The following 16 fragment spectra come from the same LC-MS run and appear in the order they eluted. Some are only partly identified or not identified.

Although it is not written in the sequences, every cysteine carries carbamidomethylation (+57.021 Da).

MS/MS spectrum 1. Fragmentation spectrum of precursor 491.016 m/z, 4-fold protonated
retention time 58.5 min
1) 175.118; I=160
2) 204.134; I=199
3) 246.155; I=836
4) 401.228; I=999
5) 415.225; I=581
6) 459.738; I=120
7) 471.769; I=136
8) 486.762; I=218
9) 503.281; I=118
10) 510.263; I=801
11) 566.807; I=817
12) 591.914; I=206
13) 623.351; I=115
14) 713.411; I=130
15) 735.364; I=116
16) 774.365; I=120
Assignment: KRPFYHLTVTNSRN[Deamidated]AR, probable
Theoretical neutral mass: 1960.0391 Da
Share of listed intensity explained: 82%
Source protein: Small ribosomal subunit protein bS16 (rpsP, Q88MV6)
Matched peaks:
1) 175.118; I=160 = y1
2) 204.134; I=199 = n/a
3) 246.155; I=836 = y2
4) 401.228; I=999 = RPF internal
5) 415.225; I=581 = b6++
6) 459.738; I=120 = y8++
7) 471.769; I=136 = b7++
8) 486.762; I=218 = prec-NH3++++
9) 503.281; I=118 = n/a
10) 510.263; I=801 = y9++
11) 566.807; I=817 = y10++
12) 591.914; I=206 = n/a
13) 623.351; I=115 = n/a
14) 713.411; I=130 = n/a
15) 735.364; I=116 = n/a
16) 774.365; I=120 = n/a

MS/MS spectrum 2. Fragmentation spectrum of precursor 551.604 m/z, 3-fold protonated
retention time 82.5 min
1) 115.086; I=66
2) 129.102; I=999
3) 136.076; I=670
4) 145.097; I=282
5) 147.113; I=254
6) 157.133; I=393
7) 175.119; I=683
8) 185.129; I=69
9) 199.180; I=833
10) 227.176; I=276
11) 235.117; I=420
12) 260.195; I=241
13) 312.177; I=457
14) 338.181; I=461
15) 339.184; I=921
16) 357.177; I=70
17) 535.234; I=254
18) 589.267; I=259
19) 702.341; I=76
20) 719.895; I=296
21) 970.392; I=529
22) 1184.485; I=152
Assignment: ILAAVDVGNQDEDHR isolated at M+1, probable
Theoretical neutral mass: 1650.7962 Da
Share of listed intensity explained: 38%
Source protein: Universal stress protein family (PP_2187, Q88KV2)
Matched peaks:
1) 115.086; I=66 = n/a
2) 129.102; I=999 = n/a
3) 136.076; I=670 = n/a
4) 145.097; I=282 = n/a
5) 147.113; I=254 = n/a
6) 157.133; I=393 = n/a
7) 175.119; I=683 = y1
8) 185.129; I=69 = n/a
9) 199.180; I=833 = a2
10) 227.176; I=276 = b2
11) 235.117; I=420 = n/a
12) 260.195; I=241 = n/a
13) 312.177; I=457 = y2
14) 338.181; I=461 = n/a
15) 339.184; I=921 = n/a
16) 357.177; I=70 = AAVD internal
17) 535.234; I=254 = y9++
18) 589.267; I=259 = n/a
19) 702.341; I=76 = n/a
20) 719.895; I=296 = n/a
21) 970.392; I=529 = y8
22) 1184.485; I=152 = y10

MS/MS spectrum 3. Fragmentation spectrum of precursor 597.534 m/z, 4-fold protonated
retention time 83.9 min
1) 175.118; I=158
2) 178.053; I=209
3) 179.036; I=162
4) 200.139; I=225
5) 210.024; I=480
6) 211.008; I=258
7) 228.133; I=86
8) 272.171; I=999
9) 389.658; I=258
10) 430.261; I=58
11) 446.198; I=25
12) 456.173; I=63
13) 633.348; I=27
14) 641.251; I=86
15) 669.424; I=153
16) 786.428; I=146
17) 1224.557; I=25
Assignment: HTSDEAHIFVGVQTHPENDPR isolated at M+1, probable
Theoretical neutral mass: 2385.1098 Da
Share of listed intensity explained: 56%
Source protein: L-threonine dehydratase (ilvA-II, Q88CN1)
Matched peaks:
1) 175.118; I=158 = y1
2) 178.053; I=209 = n/a
3) 179.036; I=162 = n/a
4) 200.139; I=225 = VQ-CO internal
5) 210.024; I=480 = n/a
6) 211.008; I=258 = n/a
7) 228.133; I=86 = VQ internal
8) 272.171; I=999 = y2
9) 389.658; I=258 = b7++
10) 430.261; I=58 = n/a
11) 446.198; I=25 = b8++
12) 456.173; I=63 = PEND internal
13) 633.348; I=27 = n/a
14) 641.251; I=86 = b6
15) 669.424; I=153 = n/a
16) 786.428; I=146 = n/a
17) 1224.557; I=25 = n/a

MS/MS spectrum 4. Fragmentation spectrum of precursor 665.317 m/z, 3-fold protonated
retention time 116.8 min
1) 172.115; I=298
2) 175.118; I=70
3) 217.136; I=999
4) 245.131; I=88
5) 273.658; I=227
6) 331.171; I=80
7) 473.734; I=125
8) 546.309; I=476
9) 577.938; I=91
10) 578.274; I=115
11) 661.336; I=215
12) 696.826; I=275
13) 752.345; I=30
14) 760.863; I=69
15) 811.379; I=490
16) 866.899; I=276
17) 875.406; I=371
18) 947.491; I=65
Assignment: MIQTQSMLDVADN[Deamidated]SGARR, probable
Theoretical neutral mass: 1992.9357 Da
Share of listed intensity explained: 87%
Source protein: Large ribosomal subunit protein uL14 (rplN, Q88QM5)
Matched peaks:
1) 172.115; I=298 = n/a
2) 175.118; I=70 = y1
3) 217.136; I=999 = a2
4) 245.131; I=88 = b2
5) 273.658; I=227 = y5++
6) 331.171; I=80 = y6++
7) 473.734; I=125 = y9++
8) 546.309; I=476 = y5
9) 577.938; I=91 = n/a
10) 578.274; I=115 = n/a
11) 661.336; I=215 = y6
12) 696.826; I=275 = y13++
13) 752.345; I=30 = y14-NH3++
14) 760.863; I=69 = y14++
15) 811.379; I=490 = y15++
16) 866.899; I=276 = y16-NH3++
17) 875.406; I=371 = y16++
18) 947.491; I=65 = n/a

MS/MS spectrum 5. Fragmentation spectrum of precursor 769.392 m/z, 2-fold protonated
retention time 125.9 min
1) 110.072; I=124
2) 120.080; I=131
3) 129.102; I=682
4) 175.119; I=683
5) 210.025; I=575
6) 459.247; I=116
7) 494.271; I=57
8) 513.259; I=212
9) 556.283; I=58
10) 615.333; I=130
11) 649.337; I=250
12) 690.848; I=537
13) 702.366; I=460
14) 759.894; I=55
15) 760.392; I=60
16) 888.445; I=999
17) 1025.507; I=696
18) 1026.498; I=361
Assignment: GVGGAGLHWSGVHFR isolated at M+1, confident
Theoretical neutral mass: 1535.7746 Da
Share of listed intensity explained: 84%
Source protein: Gluconate 2-dehydrogenase flavoprotein subunit (PP_3383, Q88HH5)
Matched peaks:
1) 110.072; I=124 = imm(H)
2) 120.080; I=131 = imm(F)
3) 129.102; I=682 = a2
4) 175.119; I=683 = y1
5) 210.025; I=575 = n/a
6) 459.247; I=116 = y3
7) 494.271; I=57 = b7-H2O
8) 513.259; I=212 = y8++
9) 556.283; I=58 = n/a
10) 615.333; I=130 = y5
11) 649.337; I=250 = b8
12) 690.848; I=537 = y13++
13) 702.366; I=460 = y6
14) 759.894; I=55 = prec-H2O++
15) 760.392; I=60 = prec-NH3++
16) 888.445; I=999 = y7
17) 1025.507; I=696 = y8
18) 1026.498; I=361 = n/a

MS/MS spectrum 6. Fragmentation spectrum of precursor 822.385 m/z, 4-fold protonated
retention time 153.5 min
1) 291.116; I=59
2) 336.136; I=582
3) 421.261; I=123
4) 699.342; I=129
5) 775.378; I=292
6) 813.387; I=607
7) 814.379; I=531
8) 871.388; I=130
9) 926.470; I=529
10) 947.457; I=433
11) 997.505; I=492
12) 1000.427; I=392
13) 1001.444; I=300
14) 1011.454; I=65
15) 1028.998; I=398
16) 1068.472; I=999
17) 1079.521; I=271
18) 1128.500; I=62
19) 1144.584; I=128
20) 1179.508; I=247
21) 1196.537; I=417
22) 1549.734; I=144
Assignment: TAIHDFEGEQTYSEKPGHNFALNYDFVR isolated at M+1, probable
Theoretical neutral mass: 3284.5163 Da
Share of listed intensity explained: 64%
Source protein: ThiJ/PfpI family protein (PP_0893, Q88PF7)
Matched peaks:
1) 291.116; I=59 = n/a
2) 336.136; I=582 = n/a
3) 421.261; I=123 = y3
4) 699.342; I=129 = y5
5) 775.378; I=292 = y13++
6) 813.387; I=607 = y6
7) 814.379; I=531 = b7
8) 871.388; I=130 = b8
9) 926.470; I=529 = y7
10) 947.457; I=433 = y16++
11) 997.505; I=492 = y8
12) 1000.427; I=392 = b9
13) 1001.444; I=300 = n/a
14) 1011.454; I=65 = n/a
15) 1028.998; I=398 = y17++
16) 1068.472; I=999 = n/a
17) 1079.521; I=271 = y18++
18) 1128.500; I=62 = b10
19) 1144.584; I=128 = y9
20) 1179.508; I=247 = n/a
21) 1196.537; I=417 = n/a
22) 1549.734; I=144 = y13

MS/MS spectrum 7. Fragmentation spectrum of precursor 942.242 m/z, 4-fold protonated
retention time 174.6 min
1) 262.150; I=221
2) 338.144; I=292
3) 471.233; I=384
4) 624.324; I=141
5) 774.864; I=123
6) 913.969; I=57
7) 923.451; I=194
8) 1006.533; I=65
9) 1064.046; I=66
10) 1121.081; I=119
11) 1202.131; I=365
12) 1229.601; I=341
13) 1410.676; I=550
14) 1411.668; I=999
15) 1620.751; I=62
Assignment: EAHVGLTGGTPNLIYIDGKPAQKLTNDNLVDELEK isolated at M+3, possible; EAHVGLTGGTPN[Deamidated]LIYIDGKPAQKLTNDNLVDELEK isolated at M+2, unlikely
Deamidation and a 13C precursor both add about 1 Da.
Matched peaks (first sequence):
1) 262.150; I=221 = n/a
2) 338.144; I=292 = b3
3) 471.233; I=384 = n/a
4) 624.324; I=141 = b13++
5) 774.864; I=123 = n/a
6) 913.969; I=57 = y16++
7) 923.451; I=194 = b10
8) 1006.533; I=65 = y18++
9) 1064.046; I=66 = y19++
10) 1121.081; I=119 = n/a
11) 1202.131; I=365 = y21++
12) 1229.601; I=341 = n/a
13) 1410.676; I=550 = n/a
14) 1411.668; I=999 = n/a
15) 1620.751; I=62 = n/a

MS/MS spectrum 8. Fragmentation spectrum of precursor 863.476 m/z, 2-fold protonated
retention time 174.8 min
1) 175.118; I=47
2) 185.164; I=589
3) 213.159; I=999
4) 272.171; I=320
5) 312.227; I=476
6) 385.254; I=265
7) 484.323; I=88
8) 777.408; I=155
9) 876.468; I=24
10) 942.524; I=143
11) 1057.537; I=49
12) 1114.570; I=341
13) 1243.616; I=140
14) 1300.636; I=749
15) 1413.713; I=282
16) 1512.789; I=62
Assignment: LVVLGEGDSEEIVLPR isolated at M+1, confident
Theoretical neutral mass: 1723.9356 Da
Share of listed intensity explained: 96%
Source protein: OLD protein-like TOPRIM domain-containing protein (PP_3680, Q88GP0)
Matched peaks:
1) 175.118; I=47 = y1
2) 185.164; I=589 = a2
3) 213.159; I=999 = b2
4) 272.171; I=320 = y2
5) 312.227; I=476 = b3
6) 385.254; I=265 = y3
7) 484.323; I=88 = y4
8) 777.408; I=155 = n/a
9) 876.468; I=24 = n/a
10) 942.524; I=143 = y8
11) 1057.537; I=49 = y9
12) 1114.570; I=341 = y10
13) 1243.616; I=140 = y11
14) 1300.636; I=749 = y12
15) 1413.713; I=282 = y13
16) 1512.789; I=62 = y14

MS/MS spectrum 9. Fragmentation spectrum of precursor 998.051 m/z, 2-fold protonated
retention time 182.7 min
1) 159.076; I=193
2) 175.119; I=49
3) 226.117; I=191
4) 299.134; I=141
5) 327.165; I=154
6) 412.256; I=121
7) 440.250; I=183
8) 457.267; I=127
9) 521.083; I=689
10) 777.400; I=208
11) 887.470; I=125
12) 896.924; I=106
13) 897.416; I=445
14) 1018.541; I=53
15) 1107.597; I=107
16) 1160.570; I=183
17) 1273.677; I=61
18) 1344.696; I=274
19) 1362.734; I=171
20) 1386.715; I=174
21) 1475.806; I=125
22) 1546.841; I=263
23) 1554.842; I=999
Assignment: LTGPAPLALERQDLASASAL isolated at M+1, probable
Theoretical neutral mass: 1993.0844 Da
Share of listed intensity explained: 57%
Source protein: Pyrimidine operon regulatory protein/uracil phosphoribosyltransferase (pyrR, Q88D31)
Matched peaks:
1) 159.076; I=193 = TG internal
2) 175.119; I=49 = n/a
3) 226.117; I=191 = GPA internal
4) 299.134; I=141 = n/a
5) 327.165; I=154 = TGPA internal
6) 412.256; I=121 = n/a
7) 440.250; I=183 = b5
8) 457.267; I=127 = n/a
9) 521.083; I=689 = n/a
10) 777.400; I=208 = n/a
11) 887.470; I=125 = b18-H2O++
12) 896.924; I=106 = n/a
13) 897.416; I=445 = n/a
14) 1018.541; I=53 = n/a
15) 1107.597; I=107 = n/a
16) 1160.570; I=183 = y11
17) 1273.677; I=61 = y12
18) 1344.696; I=274 = y13
19) 1362.734; I=171 = b13
20) 1386.715; I=174 = n/a
21) 1475.806; I=125 = b14
22) 1546.841; I=263 = b15
23) 1554.842; I=999 = y15

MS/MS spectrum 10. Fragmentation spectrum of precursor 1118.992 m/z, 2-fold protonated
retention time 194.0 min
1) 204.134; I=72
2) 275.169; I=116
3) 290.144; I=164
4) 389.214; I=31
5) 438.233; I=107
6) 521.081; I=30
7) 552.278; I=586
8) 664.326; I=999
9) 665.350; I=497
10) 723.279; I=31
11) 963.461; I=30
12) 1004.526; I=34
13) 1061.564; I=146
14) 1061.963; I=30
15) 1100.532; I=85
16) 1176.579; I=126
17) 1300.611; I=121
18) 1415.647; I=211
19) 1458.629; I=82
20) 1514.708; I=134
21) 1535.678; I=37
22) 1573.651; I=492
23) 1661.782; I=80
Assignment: N[Deamidated]GATCAFVDAEHALDPEYAGK, likely
Matched peaks:
1) 204.134; I=72 = y2
2) 275.169; I=116 = y3
3) 290.144; I=164 = n/a
4) 389.214; I=31 = n/a
5) 438.233; I=107 = y4
6) 521.081; I=30 = n/a
7) 552.278; I=586 = n/a
8) 664.326; I=999 = y6
9) 665.350; I=497 = n/a
10) 723.279; I=31 = b7
11) 963.461; I=30 = n/a
12) 1004.526; I=34 = n/a
13) 1061.564; I=146 = n/a
14) 1061.963; I=30 = n/a
15) 1100.532; I=85 = y10
16) 1176.579; I=126 = n/a
17) 1300.611; I=121 = y12
18) 1415.647; I=211 = y13
19) 1458.629; I=82 = b14
20) 1514.708; I=134 = y14
21) 1535.678; I=37 = n/a
22) 1573.651; I=492 = b15
23) 1661.782; I=80 = y15

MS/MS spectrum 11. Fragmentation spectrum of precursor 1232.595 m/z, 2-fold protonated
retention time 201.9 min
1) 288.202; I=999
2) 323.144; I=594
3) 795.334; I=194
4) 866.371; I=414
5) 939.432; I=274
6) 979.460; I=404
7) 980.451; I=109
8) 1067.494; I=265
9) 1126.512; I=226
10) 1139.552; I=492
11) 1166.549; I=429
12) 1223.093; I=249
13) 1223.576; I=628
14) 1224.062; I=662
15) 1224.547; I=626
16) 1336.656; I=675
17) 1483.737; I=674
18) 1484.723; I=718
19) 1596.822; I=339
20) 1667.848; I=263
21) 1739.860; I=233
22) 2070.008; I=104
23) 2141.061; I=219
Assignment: NAHADNTAALFGIVQGGMYQDLR isolated at M+2, probable
Theoretical neutral mass: 2461.1808 Da
Share of listed intensity explained: 61%
Source protein: Queuine tRNA-ribosyltransferase (tgt, Q88PL7)
Matched peaks:
1) 288.202; I=999 = y2
2) 323.144; I=594 = b3
3) 795.334; I=194 = b8
4) 866.371; I=414 = b9
5) 939.432; I=274 = y8
6) 979.460; I=404 = b10
7) 980.451; I=109 = n/a
8) 1067.494; I=265 = y9
9) 1126.512; I=226 = b11
10) 1139.552; I=492 = n/a
11) 1166.549; I=429 = y10
12) 1223.093; I=249 = prec-NH3++
13) 1223.576; I=628 = n/a
14) 1224.062; I=662 = n/a
15) 1224.547; I=626 = n/a
16) 1336.656; I=675 = y12
17) 1483.737; I=674 = y13
18) 1484.723; I=718 = n/a
19) 1596.822; I=339 = y14
20) 1667.848; I=263 = y15
21) 1739.860; I=233 = n/a
22) 2070.008; I=104 = n/a
23) 2141.061; I=219 = n/a

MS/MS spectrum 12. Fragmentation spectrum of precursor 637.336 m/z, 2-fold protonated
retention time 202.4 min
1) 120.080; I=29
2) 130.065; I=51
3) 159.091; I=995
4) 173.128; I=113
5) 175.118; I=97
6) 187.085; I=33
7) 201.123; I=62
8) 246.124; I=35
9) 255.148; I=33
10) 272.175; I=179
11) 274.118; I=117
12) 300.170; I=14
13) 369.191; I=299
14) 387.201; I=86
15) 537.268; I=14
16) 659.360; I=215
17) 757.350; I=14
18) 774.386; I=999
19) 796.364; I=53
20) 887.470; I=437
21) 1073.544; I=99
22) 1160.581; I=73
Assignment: LSWLN[Deamidated]GQWLR, confident
Theoretical neutral mass: 1272.6615 Da
Share of listed intensity explained: 94%
Source protein: Glutamate--tRNA ligase (gltX, Q88LF6)
Matched peaks:
1) 120.080; I=29 = n/a
2) 130.065; I=51 = n/a
3) 159.091; I=995 = imm(W)
4) 173.128; I=113 = a2
5) 175.118; I=97 = y1
6) 187.085; I=33 = n/a
7) 201.123; I=62 = b2
8) 246.124; I=35 = SW-CO internal
9) 255.148; I=33 = n/a
10) 272.175; I=179 = WL-CO internal
11) 274.118; I=117 = SW internal
12) 300.170; I=14 = WL internal
13) 369.191; I=299 = b3-H2O
14) 387.201; I=86 = b3
15) 537.268; I=14 = n/a
16) 659.360; I=215 = y5
17) 757.350; I=14 = n/a
18) 774.386; I=999 = y6
19) 796.364; I=53 = n/a
20) 887.470; I=437 = y7
21) 1073.544; I=99 = y8
22) 1160.581; I=73 = y9

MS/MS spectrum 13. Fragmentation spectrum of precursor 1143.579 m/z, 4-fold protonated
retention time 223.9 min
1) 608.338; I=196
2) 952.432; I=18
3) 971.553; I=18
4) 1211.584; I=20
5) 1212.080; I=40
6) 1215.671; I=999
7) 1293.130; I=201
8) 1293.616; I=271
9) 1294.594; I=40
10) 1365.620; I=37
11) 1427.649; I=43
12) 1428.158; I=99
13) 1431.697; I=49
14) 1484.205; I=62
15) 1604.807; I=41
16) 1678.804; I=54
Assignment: FADKESHQVFIEPEGLNTHELYPNGISTSLPFDVQLELVR isolated at M+2, unlikely; FADKESHQVFIEPEGLN[Deamidated]THELYPNGISTSLPFDVQLELVR isolated at M+1, unlikely; FADKESHQVFIEPEGLNTHELYPN[Deamidated]GISTSLPFDVQLELVR isolated at M+1, unlikely
Deamidation and a 13C precursor both add about 1 Da.
Matched peaks (first sequence):
1) 608.338; I=196 = y10++
2) 952.432; I=18 = n/a
3) 971.553; I=18 = y8
4) 1211.584; I=20 = b21++
5) 1212.080; I=40 = b21++ iso1
6) 1215.671; I=999 = y10
7) 1293.130; I=201 = b22++
8) 1293.616; I=271 = n/a
9) 1294.594; I=40 = n/a
10) 1365.620; I=37 = n/a
11) 1427.649; I=43 = n/a
12) 1428.158; I=99 = n/a
13) 1431.697; I=49 = b12
14) 1484.205; I=62 = n/a
15) 1604.807; I=41 = n/a
16) 1678.804; I=54 = n/a

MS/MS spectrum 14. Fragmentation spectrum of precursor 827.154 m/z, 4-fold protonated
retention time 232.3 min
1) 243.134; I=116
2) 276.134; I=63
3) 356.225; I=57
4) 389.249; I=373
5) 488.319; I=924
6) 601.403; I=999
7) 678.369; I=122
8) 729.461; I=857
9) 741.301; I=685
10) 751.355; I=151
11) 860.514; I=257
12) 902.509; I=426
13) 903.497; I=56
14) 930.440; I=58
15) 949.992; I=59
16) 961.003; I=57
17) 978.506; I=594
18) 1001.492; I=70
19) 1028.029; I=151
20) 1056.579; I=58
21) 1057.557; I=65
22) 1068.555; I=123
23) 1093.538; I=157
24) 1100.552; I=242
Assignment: SLFEGVDELEVGMQFHASAPDGQMQIVTIR isolated at M+1, possible
Matched peaks:
1) 243.134; I=116 = EL internal
2) 276.134; I=63 = QF internal
3) 356.225; I=57 = y6-H2O++
4) 389.249; I=373 = y3
5) 488.319; I=924 = y4
6) 601.403; I=999 = y5
7) 678.369; I=122 = n/a
8) 729.461; I=857 = y6
9) 741.301; I=685 = n/a
10) 751.355; I=151 = n/a
11) 860.514; I=257 = y7
12) 902.509; I=426 = n/a
13) 903.497; I=56 = n/a
14) 930.440; I=58 = n/a
15) 949.992; I=59 = y17++
16) 961.003; I=57 = n/a
17) 978.506; I=594 = n/a
18) 1001.492; I=70 = n/a
19) 1028.029; I=151 = n/a
20) 1056.579; I=58 = n/a
21) 1057.557; I=65 = n/a
22) 1068.555; I=123 = n/a
23) 1093.538; I=157 = y20++
24) 1100.552; I=242 = n/a

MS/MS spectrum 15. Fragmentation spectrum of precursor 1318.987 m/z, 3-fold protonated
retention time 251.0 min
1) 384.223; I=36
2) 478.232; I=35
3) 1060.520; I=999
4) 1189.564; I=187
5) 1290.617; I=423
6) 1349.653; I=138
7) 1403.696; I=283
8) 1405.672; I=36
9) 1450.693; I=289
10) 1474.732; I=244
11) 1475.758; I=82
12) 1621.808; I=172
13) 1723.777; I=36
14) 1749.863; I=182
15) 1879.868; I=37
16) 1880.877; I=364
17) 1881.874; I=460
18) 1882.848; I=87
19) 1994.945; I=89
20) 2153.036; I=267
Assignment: FGNEQQKEQFLTPLATGAMLGAFALTEPQAGSDASSLK isolated at M+1, possible
Matched peaks:
1) 384.223; I=36 = n/a
2) 478.232; I=35 = n/a
3) 1060.520; I=999 = y11
4) 1189.564; I=187 = y12
5) 1290.617; I=423 = y13
6) 1349.653; I=138 = b11
7) 1403.696; I=283 = y14
8) 1405.672; I=36 = n/a
9) 1450.693; I=289 = b12
10) 1474.732; I=244 = y15
11) 1475.758; I=82 = n/a
12) 1621.808; I=172 = y16
13) 1723.777; I=36 = n/a
14) 1749.863; I=182 = y18
15) 1879.868; I=37 = n/a
16) 1880.877; I=364 = n/a
17) 1881.874; I=460 = n/a
18) 1882.848; I=87 = n/a
19) 1994.945; I=89 = n/a
20) 2153.036; I=267 = n/a

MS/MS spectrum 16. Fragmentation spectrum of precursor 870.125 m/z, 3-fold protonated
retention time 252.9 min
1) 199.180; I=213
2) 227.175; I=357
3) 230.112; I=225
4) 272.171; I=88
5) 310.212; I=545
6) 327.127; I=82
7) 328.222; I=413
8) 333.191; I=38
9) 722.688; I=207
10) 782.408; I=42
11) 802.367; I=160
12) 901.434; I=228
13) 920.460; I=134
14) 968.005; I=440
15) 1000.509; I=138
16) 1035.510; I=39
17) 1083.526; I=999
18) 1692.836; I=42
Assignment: LLTLPGGDFPVSLESEFRDSIWK isolated at M+2, probable
Theoretical neutral mass: 2605.3428 Da
Share of listed intensity explained: 63%
Source protein: Site-specific recombinase, phage integrase family (PP_1962, Q88LH0)
Matched peaks:
1) 199.180; I=213 = a2
2) 227.175; I=357 = b2
3) 230.112; I=225 = n/a
4) 272.171; I=88 = n/a
5) 310.212; I=545 = b3-H2O
6) 327.127; I=82 = PGGD internal
7) 328.222; I=413 = b3
8) 333.191; I=38 = y2
9) 722.688; I=207 = n/a
10) 782.408; I=42 = n/a
11) 802.367; I=160 = n/a
12) 901.434; I=228 = n/a
13) 920.460; I=134 = y15++
14) 968.005; I=440 = n/a
15) 1000.509; I=138 = n/a
16) 1035.510; I=39 = n/a
17) 1083.526; I=999 = y19++
18) 1692.836; I=42 = n/a

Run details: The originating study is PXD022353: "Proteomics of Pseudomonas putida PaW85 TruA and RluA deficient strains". The sample was sourced from Pseudomonas putida KT2440. Sample details: strain: PaW85 (KT2440 isogenic); material: whole cells; genotype: rluA deletion; medium: M9 glucose + casamino acids; time: mid-log phase. Protein digestion was performed with trypsin. The experiment used LTQ Orbitrap XL as its mass spectrometer.